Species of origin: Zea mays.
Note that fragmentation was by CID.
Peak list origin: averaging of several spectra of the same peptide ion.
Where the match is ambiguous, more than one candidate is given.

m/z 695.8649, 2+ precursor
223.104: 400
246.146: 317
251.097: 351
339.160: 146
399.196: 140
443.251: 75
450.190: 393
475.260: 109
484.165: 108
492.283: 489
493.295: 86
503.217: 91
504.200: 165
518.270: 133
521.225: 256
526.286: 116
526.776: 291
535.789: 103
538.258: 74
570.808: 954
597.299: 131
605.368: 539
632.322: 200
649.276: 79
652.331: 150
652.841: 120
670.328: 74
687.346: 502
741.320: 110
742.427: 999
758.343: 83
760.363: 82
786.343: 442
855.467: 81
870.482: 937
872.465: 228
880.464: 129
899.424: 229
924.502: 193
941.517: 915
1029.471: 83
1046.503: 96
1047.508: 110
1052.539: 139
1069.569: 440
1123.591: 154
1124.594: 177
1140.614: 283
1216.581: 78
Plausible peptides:
  SYAQAQHIFVAR, probability 0.99
Modified residues: none
Theoretical neutral mass: 1389.7153 Da
Share of listed intensity explained: 86%
Cleavages seen: 11 of 11
Ion assignments:
223.104: 400 (a2)
246.146: 317 (y2)
251.097: 351 (b2)
339.160: 146 (?)
399.196: 140 (internal-AQAQ)
443.251: 75 (?)
450.190: 393 (b4)
475.260: 109 (y4-NH3)
484.165: 108 (?)
492.283: 489 (y4)
493.295: 86 (y4 13C)
503.217: 91 (b5-H2O)
504.200: 165 (b5-NH3)
518.270: 133 (?)
521.225: 256 (b5)
526.286: 116 (?)
526.776: 291 (y9-NH3 2+)
535.789: 103 (?)
538.258: 74 (?)
570.808: 954 (y10 2+)
597.299: 131 (?)
605.368: 539 (y5)
632.322: 200 (?)
649.276: 79 (b6)
652.331: 150 (y11 2+)
652.841: 120 (y11 2+ 13C)
670.328: 74 (?)
687.346: 502 (p-NH3 2+)
741.320: 110 (?)
742.427: 999 (y6)
758.343: 83 (a7)
760.363: 82 (?)
786.343: 442 (b7)
855.467: 81 (?)
870.482: 937 (y7)
872.465: 228 (?)
880.464: 129 (?)
899.424: 229 (b8)
924.502: 193 (y8-NH3)
941.517: 915 (y8)
1029.471: 83 (b9-NH3)
1046.503: 96 (b9)
1047.508: 110 (b9 13C)
1052.539: 139 (y9-NH3)
1069.569: 440 (y9)
1123.591: 154 (y10-NH3)
1124.594: 177 (y10-NH3 13C)
1140.614: 283 (y10)
1216.581: 78 (b11)